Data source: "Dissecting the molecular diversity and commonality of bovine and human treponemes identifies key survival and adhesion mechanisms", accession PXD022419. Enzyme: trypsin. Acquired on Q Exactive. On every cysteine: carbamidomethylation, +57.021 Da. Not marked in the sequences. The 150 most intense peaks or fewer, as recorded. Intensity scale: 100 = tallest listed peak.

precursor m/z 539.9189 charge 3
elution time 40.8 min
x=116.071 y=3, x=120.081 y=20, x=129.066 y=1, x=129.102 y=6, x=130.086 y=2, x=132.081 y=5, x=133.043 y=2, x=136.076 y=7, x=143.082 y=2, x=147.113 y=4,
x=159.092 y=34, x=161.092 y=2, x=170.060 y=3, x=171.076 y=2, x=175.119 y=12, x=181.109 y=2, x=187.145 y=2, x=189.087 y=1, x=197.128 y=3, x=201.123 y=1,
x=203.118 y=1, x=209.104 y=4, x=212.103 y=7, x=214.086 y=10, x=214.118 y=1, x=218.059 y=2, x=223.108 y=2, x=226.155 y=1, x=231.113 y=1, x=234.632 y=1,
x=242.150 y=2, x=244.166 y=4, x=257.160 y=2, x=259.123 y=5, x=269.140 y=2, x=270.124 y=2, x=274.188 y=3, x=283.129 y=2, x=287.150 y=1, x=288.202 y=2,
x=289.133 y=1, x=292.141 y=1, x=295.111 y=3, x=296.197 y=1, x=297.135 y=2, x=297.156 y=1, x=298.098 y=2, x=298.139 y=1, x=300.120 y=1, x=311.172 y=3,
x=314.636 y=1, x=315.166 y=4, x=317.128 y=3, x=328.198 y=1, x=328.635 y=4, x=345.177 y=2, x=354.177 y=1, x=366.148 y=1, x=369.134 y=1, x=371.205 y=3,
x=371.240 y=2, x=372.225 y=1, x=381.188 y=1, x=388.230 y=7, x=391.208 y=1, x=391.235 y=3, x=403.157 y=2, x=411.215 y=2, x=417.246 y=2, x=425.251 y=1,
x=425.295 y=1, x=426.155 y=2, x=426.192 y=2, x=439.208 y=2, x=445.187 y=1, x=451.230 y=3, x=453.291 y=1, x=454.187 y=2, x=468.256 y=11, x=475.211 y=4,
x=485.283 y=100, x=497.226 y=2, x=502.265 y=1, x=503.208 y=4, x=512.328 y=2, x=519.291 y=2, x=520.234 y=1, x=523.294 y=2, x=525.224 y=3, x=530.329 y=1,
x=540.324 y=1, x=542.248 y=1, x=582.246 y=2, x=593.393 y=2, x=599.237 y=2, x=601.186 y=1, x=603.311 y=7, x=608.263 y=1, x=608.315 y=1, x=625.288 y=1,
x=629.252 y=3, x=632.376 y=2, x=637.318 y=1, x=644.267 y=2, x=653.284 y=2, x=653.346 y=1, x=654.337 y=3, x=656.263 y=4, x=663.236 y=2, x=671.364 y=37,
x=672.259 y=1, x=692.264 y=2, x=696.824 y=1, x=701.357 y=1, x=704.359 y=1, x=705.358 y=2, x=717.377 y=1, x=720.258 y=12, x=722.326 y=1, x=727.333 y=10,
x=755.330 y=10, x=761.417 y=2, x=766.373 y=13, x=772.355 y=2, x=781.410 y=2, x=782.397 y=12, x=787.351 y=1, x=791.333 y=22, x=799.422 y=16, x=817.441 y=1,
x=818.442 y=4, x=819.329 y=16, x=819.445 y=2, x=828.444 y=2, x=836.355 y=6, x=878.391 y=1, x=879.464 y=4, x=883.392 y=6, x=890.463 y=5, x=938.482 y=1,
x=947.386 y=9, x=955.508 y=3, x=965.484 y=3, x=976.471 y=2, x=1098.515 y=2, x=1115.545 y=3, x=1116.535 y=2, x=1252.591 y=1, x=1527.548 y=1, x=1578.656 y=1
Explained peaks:
y1 175.119
y2 274.188
y3 388.230
y4 485.283
y5 671.364
y6 799.422
y8 955.508
y9 1115.545
y10 1252.591
b2 295.111
b3 366.148
b4 503.208
b5 663.236
b6 720.258
b7 819.329
b8 947.386
y2-NH3 257.160
y3-NH3 371.205
y4-NH3 468.256
y4-NH3++ 234.632
y5-NH3 654.337
y6-NH3 782.397
y8-NH3 938.482
y9-NH3 1098.515
y12-NH3++ 727.333
b2-CH4SO 231.113
b4-CH4SO 439.208
b5-CH4SO 599.237
b6-CH4SO 656.263
b7-CH4SO 755.330
b8-CH4SO 883.392
a4 475.211
a6 692.264
a7 791.333
internal AH-CO 181.109
internal AH 209.104
internal PN 212.103
internal NV 214.118
internal CG 218.059
internal HC 298.098
internal PNV 311.172
internal CGV 317.128
internal AHC 369.134
internal AHCG 426.155
internal CGVQ 445.187
internal HCGV 454.187
immonium F 120.081
immonium C(cam) 133.043
immonium W 159.092
Candidates:
1) FM(+15.99)AHCGVQWPNVR, probability 99%
PTMs: oxidation on M2
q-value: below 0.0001
Order taken from the database: F1-M2
Apparently also in the isolation window: MQITADELR [z=2] - y2 288.202, y3 417.246, y5 603.311, y6 704.359, y7 817.441